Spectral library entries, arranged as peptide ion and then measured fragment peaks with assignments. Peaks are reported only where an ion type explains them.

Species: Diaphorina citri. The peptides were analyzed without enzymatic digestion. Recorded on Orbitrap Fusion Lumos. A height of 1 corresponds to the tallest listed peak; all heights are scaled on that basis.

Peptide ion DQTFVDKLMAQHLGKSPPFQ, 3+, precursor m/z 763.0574
488.25:1.00 y4
244.09:0.64 b2
110.07:0.55 imm H
760.40:0.42 y7
147.08:0.42 y1
120.08:0.39 imm F
873.49:0.29 y8
345.14:0.28 b3
848.95:0.26 y15++
130.05:0.24 y1-NH3
898.48:0.23 y16++
327.13:0.22 b3-H2O
972.52:0.21 y17++ iso1
1022.53:0.21 y18++
575.29:0.19 y5
1010.55:0.18 y9
227.07:0.18 b2-NH3
186.12:0.17 int GK
391.20:0.16 y3
505.78:0.16 y9++
474.20:0.15 b4-H2O
1078.52:0.15 b9
757.39:0.15 parent-NH3+++
101.07:0.13 imm Q
216.13:0.13 int KS
972.01:0.12 y17++
1277.63:0.12 b11
791.43:0.11 y14++
185.09:0.11 int SP
Conf.: 99%